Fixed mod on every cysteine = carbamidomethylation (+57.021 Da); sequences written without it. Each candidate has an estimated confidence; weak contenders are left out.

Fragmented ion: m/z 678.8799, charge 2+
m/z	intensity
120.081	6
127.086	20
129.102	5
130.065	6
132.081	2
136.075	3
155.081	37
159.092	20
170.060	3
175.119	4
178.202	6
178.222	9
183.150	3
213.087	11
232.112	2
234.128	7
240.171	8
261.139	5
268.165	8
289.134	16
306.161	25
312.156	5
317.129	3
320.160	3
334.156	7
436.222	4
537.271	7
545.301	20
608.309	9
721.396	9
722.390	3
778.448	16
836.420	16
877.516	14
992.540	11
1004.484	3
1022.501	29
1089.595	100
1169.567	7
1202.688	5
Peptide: GPIPDVTFELLR, very high
Modified residues: none | Elemental formula: C63H101N15O18 | Calculated monoisotopic mass: 1355.7449 Da | Precursor error: +0.3 ppm | Explained intensity: 56% | Backbone bonds with an ion: 6 of 11 | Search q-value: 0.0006 | Cleavage: one end was not made by the enzyme | Stretches of unproven order: G1-P2, T7-L11
Peak annotations: [(1089.60, "y9"), (155.08, "b2"), (545.30, "y9^2"), (127.09, "a2"), (778.45, "y6"), (877.52, "y7"), (213.09, "int(PD)"), (992.54, "y8"), (268.17, "b3"), (240.17, "a3"), (120.08, "imm. F"), (312.16, "int(PDV)"), (1202.69, "y10"), (175.12, "y1")]

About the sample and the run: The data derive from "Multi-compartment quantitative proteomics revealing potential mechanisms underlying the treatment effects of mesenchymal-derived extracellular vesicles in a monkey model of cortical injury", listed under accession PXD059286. Taxonomy: Macaca mulatta. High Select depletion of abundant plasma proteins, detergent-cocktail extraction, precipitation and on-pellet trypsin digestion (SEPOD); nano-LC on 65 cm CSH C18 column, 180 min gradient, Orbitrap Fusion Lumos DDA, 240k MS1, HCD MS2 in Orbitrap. Sample conditions: material: depleted plasma; health: cortical injury of primary motor cortex; time: 14 days after injury (before second infusion). The digestion used trypsin. Run on Orbitrap Fusion Lumos, fragmented with HCD.